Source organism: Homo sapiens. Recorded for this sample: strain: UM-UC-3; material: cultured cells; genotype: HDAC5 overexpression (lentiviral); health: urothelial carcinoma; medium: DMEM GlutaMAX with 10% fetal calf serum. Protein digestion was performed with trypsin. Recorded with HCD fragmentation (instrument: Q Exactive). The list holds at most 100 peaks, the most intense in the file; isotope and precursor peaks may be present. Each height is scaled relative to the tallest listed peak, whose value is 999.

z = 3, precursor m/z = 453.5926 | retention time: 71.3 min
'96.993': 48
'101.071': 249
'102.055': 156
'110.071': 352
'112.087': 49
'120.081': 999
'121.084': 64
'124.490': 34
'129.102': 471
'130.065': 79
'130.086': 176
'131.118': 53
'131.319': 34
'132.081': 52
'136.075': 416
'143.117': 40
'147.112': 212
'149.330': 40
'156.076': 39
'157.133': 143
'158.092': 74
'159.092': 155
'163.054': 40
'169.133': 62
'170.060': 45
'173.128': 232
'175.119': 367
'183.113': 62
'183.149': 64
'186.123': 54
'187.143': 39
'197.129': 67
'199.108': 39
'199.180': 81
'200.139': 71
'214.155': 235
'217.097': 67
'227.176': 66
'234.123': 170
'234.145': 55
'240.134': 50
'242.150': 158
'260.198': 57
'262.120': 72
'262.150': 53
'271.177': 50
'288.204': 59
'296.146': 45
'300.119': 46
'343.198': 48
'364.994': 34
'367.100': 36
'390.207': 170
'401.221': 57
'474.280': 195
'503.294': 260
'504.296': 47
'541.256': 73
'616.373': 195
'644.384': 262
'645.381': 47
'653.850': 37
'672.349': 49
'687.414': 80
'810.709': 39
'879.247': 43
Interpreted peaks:
- y1, 175.12
- y2, 262.15
- y3, 390.21
- y4, 503.29
- y5, 616.37
- y6, 687.41
- b2, 242.15
- b3, 343.20
- b6, 672.35
- y1-NH3, 158.09
- b5-H2O, 541.26
- a1, 101.07
- a2, 214.16
- E immonium, 102.06
- R-NH3 immonium, 112.09
- y4 13C, 504.30
Sequences that fit:
#1 [Carbamidomethyl]-ALTSEIALLQSR [leaning]
Precursor neutral mass: 1357.756 Da